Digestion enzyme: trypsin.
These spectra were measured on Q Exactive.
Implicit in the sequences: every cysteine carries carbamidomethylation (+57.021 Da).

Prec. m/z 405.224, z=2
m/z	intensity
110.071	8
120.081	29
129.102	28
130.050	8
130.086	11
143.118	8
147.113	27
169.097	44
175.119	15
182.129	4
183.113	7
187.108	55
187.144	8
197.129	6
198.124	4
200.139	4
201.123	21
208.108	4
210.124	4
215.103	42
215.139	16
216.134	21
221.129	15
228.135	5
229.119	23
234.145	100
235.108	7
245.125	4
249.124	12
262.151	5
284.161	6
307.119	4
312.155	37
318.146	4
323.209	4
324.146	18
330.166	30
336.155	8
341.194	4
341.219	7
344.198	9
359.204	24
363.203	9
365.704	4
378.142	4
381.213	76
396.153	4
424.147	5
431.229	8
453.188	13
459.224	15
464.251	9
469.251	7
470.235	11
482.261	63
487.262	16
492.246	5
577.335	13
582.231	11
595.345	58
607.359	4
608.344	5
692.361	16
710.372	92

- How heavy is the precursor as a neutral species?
  The expression (m/z − 1.00728) × 2 evaluates to 808.433 Da.

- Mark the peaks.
  147.113 (y1) | 234.145 (y2) | 381.213 (y3) | 482.261 (y4) | 595.345 (y5) | 710.372 (y6) | 215.103 (b2) | 129.102 (y1-H2O) | 130.086 (y1-NH3) | 216.134 (y2-H2O) | 363.203 (y3-H2O) | 464.251 (y4-H2O) | 577.335 (y5-H2O) | 692.361 (y6-H2O) | 187.108 (a2) | 187.144 (internal LT-CO) | 197.129 (internal LT-H2O) | 201.123 (internal DL-CO) | 215.139 (internal LT) | 221.129 (internal TF-CO) | 229.119 (internal DL) | 235.108 (internal FS) | 249.124 (internal TF) | 312.155 (internal DLT-H2O) | 318.146 (internal TFS-H2O) | 330.166 (internal DLT) | 336.155 (internal TFS) | 120.081 (immonium F)

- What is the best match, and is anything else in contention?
  VDLTFSK (confidence 99%)

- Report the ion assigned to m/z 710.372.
  You are looking at y6 at m/z 710.372, which corresponds to the last 6 residues (DLTFSK), charge 1+.

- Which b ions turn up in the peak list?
  b2.